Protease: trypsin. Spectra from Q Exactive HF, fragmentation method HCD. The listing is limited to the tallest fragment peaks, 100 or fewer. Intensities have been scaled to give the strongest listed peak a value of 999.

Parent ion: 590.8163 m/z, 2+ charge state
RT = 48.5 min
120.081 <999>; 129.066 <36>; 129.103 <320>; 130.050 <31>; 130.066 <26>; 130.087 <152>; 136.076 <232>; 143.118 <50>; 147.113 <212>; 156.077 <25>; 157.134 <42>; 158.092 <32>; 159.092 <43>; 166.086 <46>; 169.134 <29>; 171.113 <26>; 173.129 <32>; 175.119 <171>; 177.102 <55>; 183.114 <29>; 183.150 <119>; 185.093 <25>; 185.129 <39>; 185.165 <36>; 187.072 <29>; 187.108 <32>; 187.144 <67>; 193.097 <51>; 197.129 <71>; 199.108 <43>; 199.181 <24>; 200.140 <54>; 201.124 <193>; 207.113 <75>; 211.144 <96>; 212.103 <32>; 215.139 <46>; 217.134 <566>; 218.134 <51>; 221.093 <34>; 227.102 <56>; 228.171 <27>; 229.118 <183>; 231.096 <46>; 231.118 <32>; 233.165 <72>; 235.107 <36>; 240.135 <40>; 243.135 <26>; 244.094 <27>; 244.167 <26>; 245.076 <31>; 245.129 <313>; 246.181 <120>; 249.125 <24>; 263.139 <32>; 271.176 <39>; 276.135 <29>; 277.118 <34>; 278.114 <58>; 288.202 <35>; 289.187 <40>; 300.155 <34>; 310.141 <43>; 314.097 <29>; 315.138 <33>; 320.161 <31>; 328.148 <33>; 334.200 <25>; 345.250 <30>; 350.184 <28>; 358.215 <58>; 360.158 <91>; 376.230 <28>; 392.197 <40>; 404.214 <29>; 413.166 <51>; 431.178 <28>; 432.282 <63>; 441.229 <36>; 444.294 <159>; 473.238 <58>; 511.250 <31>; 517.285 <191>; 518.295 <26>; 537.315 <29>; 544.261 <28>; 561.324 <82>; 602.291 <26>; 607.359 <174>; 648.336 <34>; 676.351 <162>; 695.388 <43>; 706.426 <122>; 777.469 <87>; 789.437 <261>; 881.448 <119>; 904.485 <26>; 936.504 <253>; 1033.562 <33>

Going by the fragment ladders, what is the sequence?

The precursor's neutral mass is 1179.618 Da, given m/z 590.8163 and charge 2+.

Start at 19.018 (water plus a proton) and follow the y series from the C-terminus:
y1 147.113: +128.095 = K
y2 246.181: +99.068 = V
y3 345.250: +99.069 = V
y4 432.282: +87.032 = S
y5 561.324: +129.042 = E
y6 676.351: +115.027 = D
y7 789.437: +113.086 = L/I
y8 936.504: +147.067 = F
y9 1033.562: +97.058 = P
MH+ exceeds the last y ion by 147.06, corresponding to F

b series | from N-terminus | start H+ (1.007):
b2 245.129: +244.122 = maybe F + P, or L/I + M; order not shown
b3 392.197: +147.068 = F

This spectrum was matched to FPFLDESVVK, which has a computed mass of 1179.618 Da. The ladders do not distinguish L from I.

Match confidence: 0.99
Assigned peaks: {"147.113": "y1", "246.181": "y2", "345.250": "y3", "432.282": "y4", "561.324": "y5", "676.351": "y6", "789.437": "y7", "936.504": "y8", "1033.562": "y9", "517.285": "y9++", "245.129": "b2", "392.197": "b3", "129.103": "y1-H2O", "130.087": "y1-NH3", "228.171": "y2-H2O", "217.134": "a2", "187.108": "int. SV", "201.124": "int. LD-CO", "229.118": "int. LD", "245.076": "int. DE", "358.215": "int. PFL", "431.178": "int. DESV", "473.238": "int. PFLD", "120.081": "imm(F)"}